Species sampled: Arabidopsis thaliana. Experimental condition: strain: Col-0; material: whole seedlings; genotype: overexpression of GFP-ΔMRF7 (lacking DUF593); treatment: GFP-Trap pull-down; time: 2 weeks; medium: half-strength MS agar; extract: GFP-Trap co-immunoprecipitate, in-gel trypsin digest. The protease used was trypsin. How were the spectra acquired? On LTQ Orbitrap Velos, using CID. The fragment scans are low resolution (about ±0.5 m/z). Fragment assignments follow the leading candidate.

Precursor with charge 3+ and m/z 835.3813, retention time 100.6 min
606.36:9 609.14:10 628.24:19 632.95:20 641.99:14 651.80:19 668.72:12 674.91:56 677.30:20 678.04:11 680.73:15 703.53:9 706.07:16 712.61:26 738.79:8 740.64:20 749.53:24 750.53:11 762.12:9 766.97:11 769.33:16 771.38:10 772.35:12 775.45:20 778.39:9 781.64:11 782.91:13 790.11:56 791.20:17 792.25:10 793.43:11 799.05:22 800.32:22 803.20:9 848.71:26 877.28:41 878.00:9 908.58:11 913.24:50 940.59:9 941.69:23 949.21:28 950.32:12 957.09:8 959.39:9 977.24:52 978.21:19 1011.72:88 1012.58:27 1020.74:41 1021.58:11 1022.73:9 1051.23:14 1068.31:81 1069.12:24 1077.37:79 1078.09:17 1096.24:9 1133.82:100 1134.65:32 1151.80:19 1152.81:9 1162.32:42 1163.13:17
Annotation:
m/z 908.58: y9
m/z 641.99: b13 2+
m/z 677.30: b14 2+ +A
m/z 706.07: b15 2+ +G
m/z 749.53: b16 2+ +S
m/z 799.05: b17 2+ +V
m/z 848.71: b18 2+ +V
m/z 913.24: b19 2+ +E
m/z 941.69: b20 2+ +G
m/z 977.24: b21 2+ +A
m/z 1020.74: b22 2+ +S
m/z 1077.37: b23 2+ +L
m/z 1133.82: b24 2+ +L
m/z 1162.32: b25 2+ +G
Candidate: DDDGHGTHTSSTAAGSVVEGASLLGY
Confidence in the match: almost certain, 99%
Other candidates: none close
Mods: none
Calculated monoisotopic mass: 2503.1099 Da
Mass error: +4.9 ppm
Intensity explained: 35%
Cleavages seen: 13 of 25
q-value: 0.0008
Observed mass: 2503.122 Da